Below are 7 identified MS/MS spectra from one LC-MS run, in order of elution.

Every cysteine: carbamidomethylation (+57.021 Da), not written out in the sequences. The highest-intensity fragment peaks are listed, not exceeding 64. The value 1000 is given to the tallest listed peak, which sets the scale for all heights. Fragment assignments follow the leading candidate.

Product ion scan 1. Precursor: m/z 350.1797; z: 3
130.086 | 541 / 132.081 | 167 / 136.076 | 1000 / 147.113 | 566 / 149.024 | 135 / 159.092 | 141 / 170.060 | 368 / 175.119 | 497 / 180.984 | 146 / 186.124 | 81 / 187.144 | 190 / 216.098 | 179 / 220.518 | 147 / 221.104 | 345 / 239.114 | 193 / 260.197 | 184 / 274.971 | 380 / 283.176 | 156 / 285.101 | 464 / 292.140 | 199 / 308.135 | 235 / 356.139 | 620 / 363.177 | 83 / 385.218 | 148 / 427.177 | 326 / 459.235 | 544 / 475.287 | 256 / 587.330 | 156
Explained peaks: {"b3": 356.14, "y1": 147.11, "y1-NH3": 130.09, "b2": 285.10, "b2-CH4SO": 221.10, "b4": 427.18, "y5": 475.29, "b3-CH4SO": 292.14, "y2": 260.20, "internal GGT": 216.10, "b4-CH4SO": 363.18}
First choice: M[Oxidation]HAAFGGTLK (prob. 98%)
Modified residues: oxidation on M1
Precursor mass error: +0.1 ppm
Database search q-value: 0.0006
Species: Equus caballus

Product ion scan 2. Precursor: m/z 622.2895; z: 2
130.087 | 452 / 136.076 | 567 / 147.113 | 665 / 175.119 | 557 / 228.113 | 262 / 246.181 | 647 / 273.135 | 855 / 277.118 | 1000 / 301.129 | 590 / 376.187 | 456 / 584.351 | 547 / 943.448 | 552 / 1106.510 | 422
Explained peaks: {"a2": 273.14, "b2": 301.13, "Imm-Y": 136.08, "y1": 175.12, "y9": 943.45, "y6": 584.35, "y10": 1106.51}
First choice: HYDEDAAIGPR (prob. 90%)
Modified residues: none
Precursor mass error: +1.2 ppm
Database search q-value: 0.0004

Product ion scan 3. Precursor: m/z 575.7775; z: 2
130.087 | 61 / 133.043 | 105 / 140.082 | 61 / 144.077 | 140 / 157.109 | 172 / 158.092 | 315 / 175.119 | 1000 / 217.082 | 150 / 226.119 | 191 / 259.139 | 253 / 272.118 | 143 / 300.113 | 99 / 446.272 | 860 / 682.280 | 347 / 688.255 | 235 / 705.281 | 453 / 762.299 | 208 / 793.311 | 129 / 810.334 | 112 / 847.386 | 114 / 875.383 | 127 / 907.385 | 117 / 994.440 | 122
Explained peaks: {"y1": 175.12, "y4": 446.27, "b5": 705.28, "y1-NH3": 158.09, "y2-NH3": 259.14, "b5-NH3": 688.26, "b6": 762.30, "y1-H2O": 157.11, "b7": 875.38, "y8": 994.44, "a7": 847.39, "Imm-C(cam)": 133.04, "b2-NH3": 300.11}
First choice: RCCLDGLTR (prob. 99%)
Modified residues: only the fixed ones
Precursor mass error: +1.9 ppm
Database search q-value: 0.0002
Species: Equus caballus

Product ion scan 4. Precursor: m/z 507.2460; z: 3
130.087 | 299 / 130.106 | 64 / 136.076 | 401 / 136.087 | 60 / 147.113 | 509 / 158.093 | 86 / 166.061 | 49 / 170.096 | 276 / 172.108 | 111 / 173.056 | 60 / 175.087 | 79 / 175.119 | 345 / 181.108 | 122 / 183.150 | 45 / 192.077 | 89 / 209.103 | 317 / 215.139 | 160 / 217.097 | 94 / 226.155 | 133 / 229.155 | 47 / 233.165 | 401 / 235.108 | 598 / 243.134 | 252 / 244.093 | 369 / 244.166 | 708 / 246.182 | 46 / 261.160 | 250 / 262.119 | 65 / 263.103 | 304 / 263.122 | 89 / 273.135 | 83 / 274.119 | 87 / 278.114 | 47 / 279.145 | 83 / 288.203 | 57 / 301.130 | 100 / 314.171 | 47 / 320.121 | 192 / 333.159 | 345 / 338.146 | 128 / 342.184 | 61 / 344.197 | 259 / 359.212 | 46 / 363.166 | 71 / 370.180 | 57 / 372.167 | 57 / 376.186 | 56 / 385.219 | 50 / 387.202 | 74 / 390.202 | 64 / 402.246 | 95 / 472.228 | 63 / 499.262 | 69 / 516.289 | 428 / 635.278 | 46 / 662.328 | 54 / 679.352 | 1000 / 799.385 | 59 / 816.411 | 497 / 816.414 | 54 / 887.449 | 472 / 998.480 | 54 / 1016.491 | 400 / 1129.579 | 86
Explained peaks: {"y5": 679.35, "y6": 816.41, "y7": 887.45, "y4": 516.29, "Imm-Y": 136.08, "y8": 1016.49, "b3": 244.09, "y1": 175.12, "internal EAH": 338.15, "y3": 402.25, "y1-NH3": 158.09, "y9": 1129.58, "y4-NH3": 499.26, "internal FLE": 390.20, "y6-NH3": 799.39, "internal AHY": 372.17, "y2": 288.20, "internal DFL": 376.19, "y8-H2O": 998.48, "y5-NH3": 662.33, "y3-NH3": 385.22, "internal LEA": 314.17}
First choice: AGDFLEAHYNNLR (prob. 99%)
Modified residues: none
Precursor mass error: -3.5 ppm
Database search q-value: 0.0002
Species: Equus caballus

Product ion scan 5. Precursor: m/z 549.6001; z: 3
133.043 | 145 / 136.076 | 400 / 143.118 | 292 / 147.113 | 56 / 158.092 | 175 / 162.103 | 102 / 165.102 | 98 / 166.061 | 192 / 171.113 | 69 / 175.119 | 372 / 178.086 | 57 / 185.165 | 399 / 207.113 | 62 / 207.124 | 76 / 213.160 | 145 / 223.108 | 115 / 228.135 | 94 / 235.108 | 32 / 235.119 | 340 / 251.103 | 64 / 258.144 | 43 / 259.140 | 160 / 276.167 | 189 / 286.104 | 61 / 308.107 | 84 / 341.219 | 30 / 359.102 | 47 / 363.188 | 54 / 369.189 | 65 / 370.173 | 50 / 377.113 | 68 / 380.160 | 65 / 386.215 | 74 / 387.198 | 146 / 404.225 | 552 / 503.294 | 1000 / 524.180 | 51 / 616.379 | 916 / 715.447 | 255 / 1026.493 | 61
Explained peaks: {"y4": 503.29, "y5": 616.38, "y3": 404.23, "Imm-Y": 136.08, "internal VL-CO": 185.17, "y1": 175.12, "internal AV-CO": 143.12, "y6": 715.45, "y2": 276.17, "y1-NH3": 158.09, "y2-NH3": 259.14, "y3-NH3": 387.20, "internal VL": 213.16, "Imm-C(cam)": 133.04, "a2": 223.11, "internal VQ": 228.14, "internal FC": 308.11, "y3-H2O": 386.22, "internal AV": 171.11, "internal CTD": 377.11, "b3-H2O": 380.16, "b2": 251.10, "internal SF-CO": 207.11, "internal FCTD": 524.18, "a3": 370.17, "internal CTD-H2O": 359.10, "internal SAV": 258.14, "internal SF": 235.11, "internal LVQ": 341.22}
First choice: YSFCTDSAVLVQTR (prob. 99%)
Modified residues: only the fixed ones
Precursor mass error: +0.9 ppm
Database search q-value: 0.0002
Species: Equus caballus

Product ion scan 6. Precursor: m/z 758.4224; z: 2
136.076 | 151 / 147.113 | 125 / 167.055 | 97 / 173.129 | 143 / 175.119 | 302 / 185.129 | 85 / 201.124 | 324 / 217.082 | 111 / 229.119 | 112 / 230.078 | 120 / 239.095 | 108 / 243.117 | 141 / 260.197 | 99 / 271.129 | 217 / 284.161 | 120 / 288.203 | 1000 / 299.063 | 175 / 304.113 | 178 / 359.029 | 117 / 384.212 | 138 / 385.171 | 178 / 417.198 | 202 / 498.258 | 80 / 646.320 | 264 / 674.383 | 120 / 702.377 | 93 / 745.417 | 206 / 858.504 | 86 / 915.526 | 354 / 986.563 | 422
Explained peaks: {"y2": 288.20, "y10": 986.56, "y9": 915.53, "b2": 201.12, "y1": 175.12, "y7": 745.42, "b4": 417.20, "internal STD": 304.11, "a2": 173.13, "b3-H2O": 284.16, "y6": 674.38, "internal DI": 229.12, "internal TD": 217.08, "y8": 858.50, "internal IA": 185.13}
First choice: LSTDIAGLASAIDIR (prob. 99%)
Modified residues: none
Precursor mass error: -0.1 ppm
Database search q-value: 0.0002
Species: Equus caballus

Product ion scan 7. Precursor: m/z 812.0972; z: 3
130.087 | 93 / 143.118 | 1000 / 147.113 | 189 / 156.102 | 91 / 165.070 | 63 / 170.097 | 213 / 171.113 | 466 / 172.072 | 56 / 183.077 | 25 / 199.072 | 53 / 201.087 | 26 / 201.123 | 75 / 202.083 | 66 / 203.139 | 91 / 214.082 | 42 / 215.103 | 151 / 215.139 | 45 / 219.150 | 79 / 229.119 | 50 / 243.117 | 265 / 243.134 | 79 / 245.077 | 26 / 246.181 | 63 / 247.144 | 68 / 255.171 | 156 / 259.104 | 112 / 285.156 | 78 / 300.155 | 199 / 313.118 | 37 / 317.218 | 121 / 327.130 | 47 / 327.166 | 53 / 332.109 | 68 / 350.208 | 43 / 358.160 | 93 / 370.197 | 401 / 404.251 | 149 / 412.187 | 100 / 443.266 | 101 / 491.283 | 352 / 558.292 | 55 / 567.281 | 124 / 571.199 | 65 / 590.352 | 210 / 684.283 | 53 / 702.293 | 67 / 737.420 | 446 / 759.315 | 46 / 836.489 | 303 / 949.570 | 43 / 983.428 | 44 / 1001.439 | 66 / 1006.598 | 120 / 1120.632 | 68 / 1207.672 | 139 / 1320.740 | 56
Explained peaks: {"a2": 143.12, "b2": 171.11, "y7": 737.42, "y5": 491.28, "y8": 836.49, "y6": 590.35, "b3": 300.16, "y1": 147.11, "y4": 404.25, "y12": 1207.67, "y3": 317.22, "y10": 1006.60, "internal SNG": 259.10, "y1-NH3": 130.09, "internal EDL": 358.16, "internal IE": 243.13, "internal VF-CO": 219.15, "internal NGL": 285.16, "internal LS": 201.12, "internal SED": 332.11, "internal VF": 247.14, "y11": 1120.63, "b10": 1001.44, "internal SN": 202.08, "internal NG": 172.07, "internal DL": 229.12, "b8": 759.32, "internal IE-CO": 215.14, "b10-H2O": 983.43, "y9": 949.57, "internal ED": 245.08, "internal EA": 201.09, "internal EA-H2O": 183.08}
First choice: GIEAGSEDLEILSNGLVFVSSGLK (prob. 99%)
Modified residues: none
Precursor mass error: +2.4 ppm
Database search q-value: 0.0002
Species: Equus caballus

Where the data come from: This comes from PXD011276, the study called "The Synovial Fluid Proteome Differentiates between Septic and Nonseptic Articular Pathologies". Species: Equus caballus. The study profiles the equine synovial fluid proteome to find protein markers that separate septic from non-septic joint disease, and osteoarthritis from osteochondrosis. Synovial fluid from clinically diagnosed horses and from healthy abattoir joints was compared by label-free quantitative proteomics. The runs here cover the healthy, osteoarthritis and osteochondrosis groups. Synovial fluid treated with hyaluronidase, low-abundance proteins enriched with ProteoMiner beads, on-bead trypsin digestion with RapiGest; nano-LC C18 2 h gradient, Q Exactive HF positive DDA top12 HCD; Progenesis QI label-free quantification. Sample conditions: material: synovial fluid; health: osteochondrosis; extract: ProteoMiner low-abundance protein enrichment, on-bead tryptic digest. The digesting enzyme was trypsin.